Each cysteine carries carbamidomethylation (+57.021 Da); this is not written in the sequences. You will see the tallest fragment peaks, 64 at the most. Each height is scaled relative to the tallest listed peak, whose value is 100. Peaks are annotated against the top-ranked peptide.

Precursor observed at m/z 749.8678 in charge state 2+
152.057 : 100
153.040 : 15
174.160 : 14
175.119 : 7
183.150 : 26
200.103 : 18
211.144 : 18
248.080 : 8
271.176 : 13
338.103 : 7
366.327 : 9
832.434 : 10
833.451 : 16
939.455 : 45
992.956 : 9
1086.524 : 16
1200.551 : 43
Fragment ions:
m/z 175.119: y1
m/z 200.103: b3
m/z 271.176: y2-17
m/z 939.455: y8
m/z 1086.524: y9
Possible identities:
1. AAGVNFSATDYNLR - 0.90
PTMs: none; Calculated mass: 1497.7212 Da; Precursor error: -0.1 ppm; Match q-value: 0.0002; Protein match: asparaginase (C27A7.5, Q9U3P0)

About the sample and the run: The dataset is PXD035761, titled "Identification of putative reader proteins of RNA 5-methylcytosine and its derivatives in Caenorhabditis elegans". This sample is of Caenorhabditis elegans origin. enzyme=trypsin. The instrument in this experiment was Q Exactive. The peak lists were processed by MaxQuant, which moves fragments of known charge to their 1+ m/z.